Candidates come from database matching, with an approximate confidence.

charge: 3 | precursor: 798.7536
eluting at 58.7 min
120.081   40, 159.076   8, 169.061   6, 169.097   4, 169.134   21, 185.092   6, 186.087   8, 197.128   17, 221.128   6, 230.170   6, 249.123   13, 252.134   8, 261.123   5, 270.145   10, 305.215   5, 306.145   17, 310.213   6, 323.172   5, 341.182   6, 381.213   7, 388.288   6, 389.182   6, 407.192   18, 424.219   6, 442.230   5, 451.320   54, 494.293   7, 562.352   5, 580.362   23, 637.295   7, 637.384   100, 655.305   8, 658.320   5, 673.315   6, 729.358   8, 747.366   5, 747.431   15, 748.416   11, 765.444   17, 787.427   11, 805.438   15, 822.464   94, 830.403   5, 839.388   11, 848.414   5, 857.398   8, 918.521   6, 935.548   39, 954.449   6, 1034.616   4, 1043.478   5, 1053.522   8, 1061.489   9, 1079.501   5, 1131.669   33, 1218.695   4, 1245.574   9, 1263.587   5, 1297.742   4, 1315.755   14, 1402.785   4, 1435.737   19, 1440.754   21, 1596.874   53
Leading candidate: SAFTPATATGSSPSPVLGQGEK[TMTpro], 99%
Modifications: a TMTpro tag on K22 | Molecular formula: C98[13C]7H169N25[15N]2O36 | Calculated mass: 2393.2399 Da | Share of listed intensity explained: 78% | Bonds covered: 16 of 21 | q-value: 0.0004 | Taxon: Rattus norvegicus | Order not fixed by the main ion series: S1-A2, P5-A8, G10-S11
Annotation: 637.384 y3, 822.464 y5, 451.320 y1, 120.081 imm(F), 935.548 y6, 1131.669 y8, 580.362 y2, 169.134 PV-28 internal, 407.192 b4, 197.128 PV internal, 765.444 y4, 306.145 b3, 805.438 y5-17, 747.431 y4-18, 1315.755 y10, 249.123 FT internal, 748.416 y4-17, 270.145 TPA internal, 1061.489 b12-18, 1245.574 b14-18, 159.076 b2, 186.087 GQ internal, 252.134 TPA-18 internal, 729.358 b8-18, 381.213 PSPV internal, 494.293 PSPVL internal, 185.092 SP internal, 310.213 PVL internal, 918.521 y6-17, 341.182 PATA internal, 221.128 FT-28 internal, 389.182 b4-18, 305.215 intact tag, 442.230 PATAT internal, 747.366 b8, 848.414 b9, 1263.587 b14, 562.352 y2-18, 830.403 b9-18, 658.320 b7-18, 1079.501 b12, 1297.742 y10-18, 1218.695 y9, 1034.616 y7, 169.097 PA internal, 1402.785 y11

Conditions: The sample was taken from Rattus norvegicus. Sample details: material: hippocampus; time: young adult (8 weeks old at start); tmt mix: ethanol gavage and water gavage rats; fraction: 19. Protein cleavage by trypsin. Analysis was carried out on Q Exactive HF.